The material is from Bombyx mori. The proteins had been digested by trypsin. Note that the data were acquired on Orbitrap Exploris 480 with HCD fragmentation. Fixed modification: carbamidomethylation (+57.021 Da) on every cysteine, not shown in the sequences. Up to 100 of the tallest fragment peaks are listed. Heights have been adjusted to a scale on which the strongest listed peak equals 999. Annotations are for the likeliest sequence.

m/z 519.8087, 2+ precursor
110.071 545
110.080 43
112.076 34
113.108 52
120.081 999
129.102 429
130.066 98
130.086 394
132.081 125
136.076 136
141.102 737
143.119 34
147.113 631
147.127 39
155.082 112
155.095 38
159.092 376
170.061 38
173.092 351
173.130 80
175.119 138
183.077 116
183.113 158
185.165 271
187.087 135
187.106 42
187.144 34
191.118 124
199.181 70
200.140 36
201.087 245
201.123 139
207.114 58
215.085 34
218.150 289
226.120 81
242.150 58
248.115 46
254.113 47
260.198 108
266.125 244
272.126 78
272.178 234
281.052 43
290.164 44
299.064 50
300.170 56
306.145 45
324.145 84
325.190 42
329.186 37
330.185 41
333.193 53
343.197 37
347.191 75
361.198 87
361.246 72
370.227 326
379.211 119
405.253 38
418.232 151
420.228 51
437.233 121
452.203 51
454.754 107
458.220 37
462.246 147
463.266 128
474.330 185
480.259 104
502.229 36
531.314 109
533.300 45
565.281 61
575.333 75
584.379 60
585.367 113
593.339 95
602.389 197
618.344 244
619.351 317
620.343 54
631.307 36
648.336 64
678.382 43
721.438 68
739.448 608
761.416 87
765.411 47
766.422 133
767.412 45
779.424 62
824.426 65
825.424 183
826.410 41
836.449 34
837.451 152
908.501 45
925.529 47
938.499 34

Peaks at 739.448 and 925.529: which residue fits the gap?
A difference of 186.081 is observed; it matches tryptophan (W), residue mass 186.079.

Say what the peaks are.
[(147.113, "y1+"), (739.448, "y6+"), (110.071, "imm H"), (129.102, "y1-H2O+"), (130.086, "y1-NH3+"), (159.092, "imm W"), (370.227, "y6++"), (272.178, "a2+"), (602.389, "y5+"), (474.330, "y4+"), (463.266, "y7++"), (437.233, "b3+"), (379.211, "HQL internal"), (585.367, "y5-NH3+"), (260.198, "y2+"), (454.754, "y7-NH3++"), (480.259, "HQLT internal"), (761.416, "b6-H2O+"), (361.246, "y3+"), (721.438, "y6-H2O+"), (779.424, "b6+"), (584.379, "y5-H2O+"), (300.170, "b2+"), (452.203, "WHQ internal"), (925.529, "y7+"), (908.501, "y7-NH3+"), (325.190, "QLT-H2O internal"), (343.197, "QLT internal")]

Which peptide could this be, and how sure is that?
LWHQLTLK
Probability correct: 99%
Alternative assignments: -

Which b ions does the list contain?
b2, b3 and b6.

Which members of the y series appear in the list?
y1, y2, y3, y4, y5, y6 and y7.